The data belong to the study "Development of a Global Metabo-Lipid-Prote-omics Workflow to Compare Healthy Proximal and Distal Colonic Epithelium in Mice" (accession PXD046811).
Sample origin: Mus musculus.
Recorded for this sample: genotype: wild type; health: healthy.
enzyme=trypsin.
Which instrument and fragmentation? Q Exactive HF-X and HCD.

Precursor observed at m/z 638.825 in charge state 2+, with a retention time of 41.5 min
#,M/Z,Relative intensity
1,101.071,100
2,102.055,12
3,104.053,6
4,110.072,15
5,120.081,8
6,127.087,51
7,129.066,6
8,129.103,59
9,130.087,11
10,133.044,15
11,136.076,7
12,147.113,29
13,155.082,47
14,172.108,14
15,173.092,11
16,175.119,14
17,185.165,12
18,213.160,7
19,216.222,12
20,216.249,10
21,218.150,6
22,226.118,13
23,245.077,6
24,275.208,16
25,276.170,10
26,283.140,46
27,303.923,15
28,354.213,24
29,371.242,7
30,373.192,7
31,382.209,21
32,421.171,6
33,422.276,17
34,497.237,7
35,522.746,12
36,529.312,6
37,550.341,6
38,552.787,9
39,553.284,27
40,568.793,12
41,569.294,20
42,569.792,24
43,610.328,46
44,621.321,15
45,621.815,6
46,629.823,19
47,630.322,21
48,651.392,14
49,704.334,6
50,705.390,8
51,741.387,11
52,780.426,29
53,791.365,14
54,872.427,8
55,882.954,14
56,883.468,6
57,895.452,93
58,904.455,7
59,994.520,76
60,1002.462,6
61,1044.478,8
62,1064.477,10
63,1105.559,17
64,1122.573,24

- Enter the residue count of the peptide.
  Residues: 11.

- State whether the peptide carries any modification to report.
  No, nothing to report.

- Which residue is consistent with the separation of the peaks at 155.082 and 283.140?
  The two peaks differ by 128.058; this matches glutamine (Q), residue mass 128.059.

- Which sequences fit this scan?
  * GPQVDETQFKK (confidence 90%)

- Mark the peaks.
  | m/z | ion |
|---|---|
| 101.071 | Imm-Q |
| 895.452 | y7 |
| 994.520 | y8 |
| 129.103 | y1-H2O |
| 127.087 | a2 |
| 155.082 | b2 |
| 283.140 | b3 |
| 147.113 | y1 |
| 780.426 | y6 |
| 553.284 | y9-NH3++ |
| 1122.573 | y9 |
| 354.213 | a4 |
| 382.209 | b4 |
| 630.322 | parent-NH3++ |
| 629.823 | parent-H2O++ |
| 422.276 | y3 |
| 1105.559 | y9-NH3 |
| 275.208 | y2 |
| 226.118 | int(PQ) |
| 102.055 | Imm-E |
| 130.087 | y1-NH3 |
| 276.170 | int(FK) |
| 552.787 | y9-H2O++ |
| 120.081 | Imm-F |
| 497.237 | b5 |
| 1002.462 | b9 |
| 245.077 | int(DE) |

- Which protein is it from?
  Aldehyde dehydrogenase, mitochondrial (Aldh2, P47738), residues 361 to 371.